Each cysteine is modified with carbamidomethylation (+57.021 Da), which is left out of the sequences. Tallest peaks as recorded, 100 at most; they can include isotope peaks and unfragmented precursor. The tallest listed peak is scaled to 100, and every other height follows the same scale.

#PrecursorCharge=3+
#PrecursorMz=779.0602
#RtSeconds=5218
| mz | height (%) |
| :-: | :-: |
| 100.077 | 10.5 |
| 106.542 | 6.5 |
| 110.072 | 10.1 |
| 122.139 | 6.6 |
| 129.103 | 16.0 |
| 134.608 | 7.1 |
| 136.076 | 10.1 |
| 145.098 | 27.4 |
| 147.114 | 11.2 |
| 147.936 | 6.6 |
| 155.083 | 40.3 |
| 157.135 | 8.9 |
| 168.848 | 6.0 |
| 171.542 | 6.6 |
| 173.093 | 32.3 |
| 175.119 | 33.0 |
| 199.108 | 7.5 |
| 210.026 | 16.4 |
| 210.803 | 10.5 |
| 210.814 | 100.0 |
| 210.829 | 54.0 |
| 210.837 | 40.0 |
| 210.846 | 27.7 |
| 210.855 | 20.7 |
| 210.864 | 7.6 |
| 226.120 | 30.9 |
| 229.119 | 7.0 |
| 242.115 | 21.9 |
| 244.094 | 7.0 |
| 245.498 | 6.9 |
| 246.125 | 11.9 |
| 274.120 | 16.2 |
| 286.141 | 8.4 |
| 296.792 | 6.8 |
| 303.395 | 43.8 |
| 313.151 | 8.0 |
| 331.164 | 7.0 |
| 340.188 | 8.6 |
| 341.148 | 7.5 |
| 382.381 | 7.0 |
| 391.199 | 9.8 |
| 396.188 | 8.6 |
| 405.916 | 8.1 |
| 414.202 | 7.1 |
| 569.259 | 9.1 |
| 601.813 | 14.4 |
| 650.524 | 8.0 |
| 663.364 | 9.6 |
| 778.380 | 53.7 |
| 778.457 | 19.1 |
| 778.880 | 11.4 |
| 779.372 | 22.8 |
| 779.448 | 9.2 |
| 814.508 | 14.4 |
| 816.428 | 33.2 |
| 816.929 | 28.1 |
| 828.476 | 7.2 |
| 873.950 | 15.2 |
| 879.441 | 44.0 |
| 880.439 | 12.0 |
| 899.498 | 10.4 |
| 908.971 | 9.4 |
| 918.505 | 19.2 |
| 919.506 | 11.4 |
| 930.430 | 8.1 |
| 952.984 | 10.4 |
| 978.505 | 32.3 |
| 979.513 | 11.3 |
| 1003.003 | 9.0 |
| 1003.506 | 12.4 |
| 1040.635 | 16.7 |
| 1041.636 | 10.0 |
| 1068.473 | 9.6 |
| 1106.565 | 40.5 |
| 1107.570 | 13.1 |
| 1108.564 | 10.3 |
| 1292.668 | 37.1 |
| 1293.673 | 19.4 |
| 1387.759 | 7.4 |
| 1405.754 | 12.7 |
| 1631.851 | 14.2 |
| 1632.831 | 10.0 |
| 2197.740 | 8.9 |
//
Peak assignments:
| m/z | ion |
|---|---|
| 145.098 | a2 |
| 155.083 | b2-H2O |
| 173.093 | b2 |
| 175.119 | y1 |
| 226.120 | b3-H2O |
| 313.151 | b4-H2O |
| 331.164 | b4 |
| 340.188 | PEL internal |
| 341.148 | NPE internal |
| 414.202 | b5-H2O |
| 663.364 | y5 |
| 816.428 | y14++ |
| 816.929 | y14++ M+1 |
| 879.441 | y7 |
| 880.439 | y7 M+1 |
| 908.971 | y16++ |
| 930.430 | b10 |
| 978.505 | y8 |
| 979.513 | y8 M+1 |
| 1003.003 | y18++ |
| 1003.506 | y18++ M+1 |
| 1106.565 | y9 |
| 1107.570 | y9 M+1 |
| 1108.564 | y9 M+2 |
| 1292.668 | y11 |
| 1293.673 | y11 M+1 |
| 1387.759 | y12-H2O |
| 1405.754 | y12 |
| 1631.851 | y14 |
Candidate peptides:
- ATASTSANPELSVQVSESCLKR (prob. 0.99)
Mass error: +4.4 ppm
Explained intensity: 40%
Cleavages seen: 11 of 21
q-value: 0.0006
Protein: Iron-sulfur cluster assembly 2 homolog, mitochondrial (Dmel\CG13623, Q9VC65)
Location: 23-44
Measured neutral mass: 2334.159 Da

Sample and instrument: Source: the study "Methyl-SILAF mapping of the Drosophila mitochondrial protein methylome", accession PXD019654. The sample under study is from Drosophila melanogaster. The study maps mitochondrial protein methylation in Drosophila larvae using stable isotope labelling of amino acids in flies (methyl-SILAF) on holidic food. These runs appear to test whether folate species contribute methyl groups to proteins: larvae were fed heavy-labelled serine and total lysates were compared with a background run. The peptides come from proteins digested with trypsin. The fragments were produced by HCD.